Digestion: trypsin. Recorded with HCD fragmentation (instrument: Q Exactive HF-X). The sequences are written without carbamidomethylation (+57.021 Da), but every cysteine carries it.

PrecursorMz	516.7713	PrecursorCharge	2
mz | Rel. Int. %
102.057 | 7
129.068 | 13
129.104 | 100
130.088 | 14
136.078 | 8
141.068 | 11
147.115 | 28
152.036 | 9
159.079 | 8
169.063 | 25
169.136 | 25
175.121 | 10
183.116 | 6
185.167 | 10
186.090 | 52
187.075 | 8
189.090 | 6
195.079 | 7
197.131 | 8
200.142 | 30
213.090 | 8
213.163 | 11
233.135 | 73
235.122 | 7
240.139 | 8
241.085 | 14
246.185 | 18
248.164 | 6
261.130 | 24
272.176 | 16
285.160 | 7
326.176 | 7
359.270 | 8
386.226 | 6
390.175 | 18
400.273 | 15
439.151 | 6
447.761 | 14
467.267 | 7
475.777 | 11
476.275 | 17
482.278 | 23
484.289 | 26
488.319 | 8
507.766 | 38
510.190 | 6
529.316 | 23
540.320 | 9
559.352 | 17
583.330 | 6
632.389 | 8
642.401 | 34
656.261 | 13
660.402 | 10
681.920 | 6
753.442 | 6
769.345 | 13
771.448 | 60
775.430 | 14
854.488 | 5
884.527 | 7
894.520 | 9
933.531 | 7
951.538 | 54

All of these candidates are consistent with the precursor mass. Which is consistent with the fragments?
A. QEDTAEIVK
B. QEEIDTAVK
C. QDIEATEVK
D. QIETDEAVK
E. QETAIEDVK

Candidate A, QEDTAEIVK. Matching b and y ions: 6 for A, 3 for B, 3 for C, 2 for D and 3 for E.

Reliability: 99%
Annotated peaks: 102.06 -> imm(E); 129.10 -> y1-H2O; 130.09 -> y1-NH3; 147.12 -> y1; 241.09 -> b2-NH3; 246.19 -> y2; 359.27 -> y3; 488.32 -> y4; 507.77 -> p-H2O^2+; 559.35 -> y5; 656.26 -> b6-H2O; 660.40 -> y6; 769.35 -> b7-H2O; 775.43 -> y7
Further peaks fit a co-eluting peptide: M[Oxidation]IEIEKPR (2+), giving 175.12 -> y1; 261.13 -> b2; 272.18 -> y2; 390.18 -> b3; 400.27 -> y3; 529.32 -> y4; 642.40 -> y5; 771.45 -> y6; 884.53 -> y7